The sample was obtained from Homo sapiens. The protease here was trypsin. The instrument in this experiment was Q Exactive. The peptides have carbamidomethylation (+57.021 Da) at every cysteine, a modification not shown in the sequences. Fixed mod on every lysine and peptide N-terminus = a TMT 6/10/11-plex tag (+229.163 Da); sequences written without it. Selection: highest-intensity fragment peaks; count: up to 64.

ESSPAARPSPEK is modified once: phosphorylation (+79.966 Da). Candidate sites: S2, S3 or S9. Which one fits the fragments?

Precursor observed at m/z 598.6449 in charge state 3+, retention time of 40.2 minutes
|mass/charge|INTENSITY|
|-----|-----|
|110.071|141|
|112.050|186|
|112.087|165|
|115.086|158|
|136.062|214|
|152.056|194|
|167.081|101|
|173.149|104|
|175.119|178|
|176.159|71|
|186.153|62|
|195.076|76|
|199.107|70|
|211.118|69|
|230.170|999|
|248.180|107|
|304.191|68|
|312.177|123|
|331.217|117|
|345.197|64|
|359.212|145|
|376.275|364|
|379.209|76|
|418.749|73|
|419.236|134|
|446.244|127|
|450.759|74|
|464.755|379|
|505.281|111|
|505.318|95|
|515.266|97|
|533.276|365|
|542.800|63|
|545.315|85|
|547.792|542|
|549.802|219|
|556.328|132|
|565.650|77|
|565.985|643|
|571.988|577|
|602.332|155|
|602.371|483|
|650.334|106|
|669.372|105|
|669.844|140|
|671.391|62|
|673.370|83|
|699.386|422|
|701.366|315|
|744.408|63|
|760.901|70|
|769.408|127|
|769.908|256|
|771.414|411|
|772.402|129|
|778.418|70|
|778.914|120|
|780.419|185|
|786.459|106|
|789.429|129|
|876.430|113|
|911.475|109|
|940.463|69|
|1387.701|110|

The site is S9, that is, ESSPAARPS(+79.97)PEK. The ions b7++ at 464.755, b3 at 533.276 and b5 at 701.366 fit S9 and not S3. Supporting ion data: b7++ at 464.755, b3 at 533.276 and b5 at 701.366. Fit: S9, not S2.

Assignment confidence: 99%
Marked peaks:
  112.087 Imm-R-NH3
  230.170 intact tag
  331.217 a1
  359.212 b1
  376.275 y1
  446.244 b2
  464.755 b7++
  505.281 a3
  505.318 y2
  515.266 b3-H2O
  533.276 b3
  547.792 b9-H3PO4++
  565.985 precursor-H3PO4+++
  602.371 y3
  669.372 y11-H3PO4++
  671.391 y4-H3PO4
  673.370 a5
  701.366 b5
  744.408 a6
  772.402 b6
  911.475 b7-NH3